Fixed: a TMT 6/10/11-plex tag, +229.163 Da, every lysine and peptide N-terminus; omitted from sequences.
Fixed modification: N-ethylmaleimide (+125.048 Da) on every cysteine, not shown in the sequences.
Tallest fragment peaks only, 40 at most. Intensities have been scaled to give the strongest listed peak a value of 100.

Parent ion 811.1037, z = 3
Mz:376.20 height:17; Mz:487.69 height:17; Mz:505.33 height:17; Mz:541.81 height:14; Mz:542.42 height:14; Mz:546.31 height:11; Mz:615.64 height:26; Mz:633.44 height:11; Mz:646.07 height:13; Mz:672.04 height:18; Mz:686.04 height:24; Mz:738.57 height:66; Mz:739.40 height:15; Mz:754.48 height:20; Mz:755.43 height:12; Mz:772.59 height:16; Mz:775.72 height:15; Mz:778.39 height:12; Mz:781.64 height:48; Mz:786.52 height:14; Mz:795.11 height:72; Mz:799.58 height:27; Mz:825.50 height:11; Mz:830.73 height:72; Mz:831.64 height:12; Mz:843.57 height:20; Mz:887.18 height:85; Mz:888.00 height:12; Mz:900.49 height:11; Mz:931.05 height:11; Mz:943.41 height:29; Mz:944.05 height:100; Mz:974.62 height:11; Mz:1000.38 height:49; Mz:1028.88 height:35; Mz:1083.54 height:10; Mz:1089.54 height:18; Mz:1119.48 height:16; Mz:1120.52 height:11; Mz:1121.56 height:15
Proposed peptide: YAVGSACIGGGQGIALIIQNTA
How sure: 60%
Measured neutral mass: 2430.289 Da
Annotated peaks: y(5) = 546.31 | b(11)^2+ = 646.07 | b(13)^2+ = 738.57 | y(7)-H2O = 754.48 | y(7)-H2O isotope = 755.43 | y(7) = 772.59 | b(6) = 778.39 | b(14)^2+ = 795.11 | y(8)-H2O = 825.50 | b(15)^2+ = 830.73 | y(8) = 843.57 | b(16)^2+ = 887.18 | b(18)^2+ = 1000.38 | b(8) = 1119.48 | b(8) isotope = 1120.52 | b(20)^2+ = 1121.56

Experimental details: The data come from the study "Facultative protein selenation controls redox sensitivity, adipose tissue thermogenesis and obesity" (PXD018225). Sample organism: Mus musculus. The digest was prepared with trypsin. The spectra come from LTQ Orbitrap Velos, and fragmentation was by CID. Fragment masses are of low resolution, good to about 0.5 m/z.